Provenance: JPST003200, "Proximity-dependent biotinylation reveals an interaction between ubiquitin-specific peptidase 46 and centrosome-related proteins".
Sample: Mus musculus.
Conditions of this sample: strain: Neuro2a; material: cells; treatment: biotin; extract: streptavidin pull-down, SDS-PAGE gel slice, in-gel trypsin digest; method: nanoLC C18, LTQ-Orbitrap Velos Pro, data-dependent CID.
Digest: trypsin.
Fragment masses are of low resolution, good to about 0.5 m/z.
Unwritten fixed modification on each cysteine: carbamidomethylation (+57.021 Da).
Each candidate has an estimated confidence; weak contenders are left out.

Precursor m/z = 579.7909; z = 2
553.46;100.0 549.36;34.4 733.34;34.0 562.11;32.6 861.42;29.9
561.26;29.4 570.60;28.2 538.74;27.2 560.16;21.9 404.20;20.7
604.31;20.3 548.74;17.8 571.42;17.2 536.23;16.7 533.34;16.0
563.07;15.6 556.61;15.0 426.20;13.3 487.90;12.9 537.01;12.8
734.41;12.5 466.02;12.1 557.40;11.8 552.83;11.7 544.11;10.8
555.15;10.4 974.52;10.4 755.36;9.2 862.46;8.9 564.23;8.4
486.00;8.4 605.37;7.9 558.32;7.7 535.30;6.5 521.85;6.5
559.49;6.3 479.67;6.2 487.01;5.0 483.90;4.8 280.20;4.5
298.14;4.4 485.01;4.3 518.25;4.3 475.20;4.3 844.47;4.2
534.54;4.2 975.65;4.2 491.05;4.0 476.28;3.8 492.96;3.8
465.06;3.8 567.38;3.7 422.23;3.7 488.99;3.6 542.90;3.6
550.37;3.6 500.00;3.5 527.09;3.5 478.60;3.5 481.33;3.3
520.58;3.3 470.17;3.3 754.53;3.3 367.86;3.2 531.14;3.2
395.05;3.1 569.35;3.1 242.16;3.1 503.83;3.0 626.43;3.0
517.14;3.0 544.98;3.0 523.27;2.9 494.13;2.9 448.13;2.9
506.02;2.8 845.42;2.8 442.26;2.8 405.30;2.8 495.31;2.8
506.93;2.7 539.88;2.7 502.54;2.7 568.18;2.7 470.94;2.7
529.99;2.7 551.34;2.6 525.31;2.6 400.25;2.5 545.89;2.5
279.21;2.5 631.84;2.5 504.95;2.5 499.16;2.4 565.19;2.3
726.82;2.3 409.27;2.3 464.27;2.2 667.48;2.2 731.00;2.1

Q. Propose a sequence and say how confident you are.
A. SPLQEAEGTAR, very high

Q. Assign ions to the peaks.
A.
mz,ion
733.34,y7
861.42,y8
570.60,precursor-H2O 2+
404.20,y4
604.31,y6
536.23,y10 2+
533.34,y5
426.20,b4
487.90,y9 2+
734.41,y7 isotope
555.15,b5
974.52,y9
755.36,b7
862.46,y8 isotope
605.37,y6 isotope
280.20,b3-H2O
298.14,b3
975.65,y9 isotope
405.30,y4 isotope
409.27,b4-NH3

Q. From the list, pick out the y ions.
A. y4, y5, y6, y7, y8, y9 and y10.

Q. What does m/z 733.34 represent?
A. m/z 733.34 is y7: the last 7 residues (EAEGTAR), charge 1+.

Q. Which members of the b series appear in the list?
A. b3, b4, b5 and b7.

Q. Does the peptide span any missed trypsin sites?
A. Count: 0.